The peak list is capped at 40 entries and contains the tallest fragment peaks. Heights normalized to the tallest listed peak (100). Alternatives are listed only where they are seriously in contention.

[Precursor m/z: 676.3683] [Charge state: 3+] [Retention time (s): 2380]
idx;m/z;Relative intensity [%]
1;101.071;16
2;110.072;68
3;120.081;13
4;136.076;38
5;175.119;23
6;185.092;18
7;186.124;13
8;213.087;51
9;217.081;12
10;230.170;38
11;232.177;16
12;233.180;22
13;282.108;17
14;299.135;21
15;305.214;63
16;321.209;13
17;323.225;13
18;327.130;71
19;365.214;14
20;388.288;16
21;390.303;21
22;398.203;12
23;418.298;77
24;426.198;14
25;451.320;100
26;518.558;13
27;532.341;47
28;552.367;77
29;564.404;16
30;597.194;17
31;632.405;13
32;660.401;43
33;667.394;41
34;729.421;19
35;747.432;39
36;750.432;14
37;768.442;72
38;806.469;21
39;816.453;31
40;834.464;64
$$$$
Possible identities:
- [TMTpro]-LNQSSPDNVTDTK[TMTpro]	99%
Modified residues: a TMTpro tag on the N-terminus and a TMTpro tag on K13 | Bond coverage: 9 of 12 | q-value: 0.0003 | Neutral mass: 2026.083 Da | Order not shown by the fragments: P6-V9
Fragment annotation: imm Q = 101.071, internal SP = 185.092, internal PD = 213.087, internal TD = 217.081, cleaved tag = 305.214, internal PDN = 327.130, a1 = 390.303, b1 = 418.298, internal PDNV = 426.198, y1 = 451.320, b2 = 532.341, y2 = 552.367, a3 = 632.405, b3 = 660.401, y3 = 667.394, b4-H2O = 729.421, b4 = 747.432, y4-H2O = 750.432, y4 = 768.442, a5 = 806.469, b5-H2O = 816.453, b5 = 834.464

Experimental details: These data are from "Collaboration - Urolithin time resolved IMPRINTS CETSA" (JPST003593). The sample derives from Homo sapiens. The peptides result from digestion with trypsin. Spectra were recorded on Q Exactive using HCD fragmentation.